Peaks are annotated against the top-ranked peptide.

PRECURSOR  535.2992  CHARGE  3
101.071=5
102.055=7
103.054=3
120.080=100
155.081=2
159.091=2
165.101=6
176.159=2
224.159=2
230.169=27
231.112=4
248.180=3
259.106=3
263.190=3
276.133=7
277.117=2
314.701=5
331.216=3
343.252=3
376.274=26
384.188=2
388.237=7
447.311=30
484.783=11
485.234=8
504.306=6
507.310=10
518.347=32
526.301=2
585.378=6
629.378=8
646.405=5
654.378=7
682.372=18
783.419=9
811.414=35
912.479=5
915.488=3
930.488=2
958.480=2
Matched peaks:
mz,ion
376.274,y1
447.311,y2
224.159,y2^2
518.347,y3
646.405,y4
331.216,b1
388.237,b2
682.372,b4
811.414,b5
958.480,b6
629.378,y4-NH3
507.310,a3
654.378,a4
783.419,a5
930.488,a6
259.106,int FE-H2O
276.133,int FQ
277.117,int FE
101.071,imm Q
102.055,imm E
120.080,imm F
230.169,tag ion
Interpretation: (tmt)-TGFFEFQAAK(tmt) (confidence 99%)
Chemical formula: C71[13C]8H116N14[15N]2O19; Bond coverage: 8 of 9; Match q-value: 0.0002; Source protein: Leucine--tRNA ligase, cytoplasmic (Lars1, Q8BMJ2); Position in protein: 825-834

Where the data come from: The sample is from Mus musculus. Sample conditions: material: CD4+ T cell blasts; extract: streptavidin affinity purification; mixed: p110δ-AviTag vs control pull-down, unstimulated vs TCR-stimulated. Proteins were digested with trypsin. Peptides were fragmented with HCD and the spectra were recorded on Q Exactive Plus.